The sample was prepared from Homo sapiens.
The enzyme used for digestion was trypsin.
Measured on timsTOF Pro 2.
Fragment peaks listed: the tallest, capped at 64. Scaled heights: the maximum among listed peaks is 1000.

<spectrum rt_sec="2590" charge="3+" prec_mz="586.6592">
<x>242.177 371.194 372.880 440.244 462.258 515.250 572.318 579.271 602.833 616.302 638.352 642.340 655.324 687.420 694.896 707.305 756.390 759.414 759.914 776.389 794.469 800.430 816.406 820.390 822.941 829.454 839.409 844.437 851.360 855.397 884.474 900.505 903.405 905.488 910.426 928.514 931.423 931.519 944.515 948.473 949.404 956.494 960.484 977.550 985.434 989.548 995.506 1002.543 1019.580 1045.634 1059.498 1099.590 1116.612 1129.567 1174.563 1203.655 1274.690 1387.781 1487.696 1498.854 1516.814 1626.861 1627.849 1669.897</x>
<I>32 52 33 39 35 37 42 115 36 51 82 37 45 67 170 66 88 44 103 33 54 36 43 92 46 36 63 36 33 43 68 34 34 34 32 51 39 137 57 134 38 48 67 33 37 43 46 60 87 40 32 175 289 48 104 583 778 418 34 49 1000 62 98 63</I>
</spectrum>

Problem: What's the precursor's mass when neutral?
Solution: Neutral mass: 1756.956 Da; formula: (m/z − 1.00728) × 3.

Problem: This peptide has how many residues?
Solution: 17 residues.

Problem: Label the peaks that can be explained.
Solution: y6 638.352, y7 +R 794.469, y10 +PAG 1019.580, y11 +P 1116.612, y12 +S 1203.655, y13 +A 1274.690, y14 +L 1387.781, y15 +E 1516.814, y16^2 +Q 822.941, b3 +LQE 371.194, b6 +LAS 642.340, y9-17 905.488, y10-17 1002.543, y11-17 1099.590, y16-18 1626.861, y16-17 1627.849

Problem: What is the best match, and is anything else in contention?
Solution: LQELASPPAGRPTPAPR, 99%

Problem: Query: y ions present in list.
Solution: y6, y7, y10, y11, y12, y13, y14, y15 and y16.

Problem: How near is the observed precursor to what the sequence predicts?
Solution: From the calculated m/z, 586.6601, an error of -1.5 ppm follows.